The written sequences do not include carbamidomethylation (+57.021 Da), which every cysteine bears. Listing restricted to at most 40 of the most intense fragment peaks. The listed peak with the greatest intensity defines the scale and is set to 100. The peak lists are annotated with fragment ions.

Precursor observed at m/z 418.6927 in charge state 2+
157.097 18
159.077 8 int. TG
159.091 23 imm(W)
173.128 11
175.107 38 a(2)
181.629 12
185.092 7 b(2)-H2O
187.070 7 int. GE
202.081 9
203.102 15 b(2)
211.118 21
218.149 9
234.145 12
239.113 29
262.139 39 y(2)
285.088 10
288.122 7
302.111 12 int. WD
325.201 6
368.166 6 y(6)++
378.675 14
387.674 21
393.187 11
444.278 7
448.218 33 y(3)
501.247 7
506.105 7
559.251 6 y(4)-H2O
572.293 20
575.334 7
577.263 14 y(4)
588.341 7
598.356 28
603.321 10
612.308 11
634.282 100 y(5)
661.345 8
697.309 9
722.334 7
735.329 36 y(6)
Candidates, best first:
  TTGEWDK (99%)
Modifications: none | Monoisotopic mass: 835.3712 Da | Error: -0.4 ppm | Matched intensity: 52% | Backbone bonds with an ion: 5 of 6 | Neutral mass: 835.371 Da | Stretches of unproven order: D6-K7

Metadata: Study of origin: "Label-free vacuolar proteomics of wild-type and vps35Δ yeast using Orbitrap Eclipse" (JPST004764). Sample source (organism): Saccharomyces cerevisiae. The study asks which proteins, especially retromer cargoes, accumulate in the vacuole when the retromer subunit Vps35 is missing. Vacuoles were isolated from wild-type and vps35 deletion budding yeast grown to stationary phase and compared by label-free proteomics. The sample: strain: BY4741; material: isolated vacuoles; genotype: wild type; time: stationary phase. The protein sample was treated with trypsin for digestion. How were the spectra acquired? On Orbitrap Eclipse, using HCD.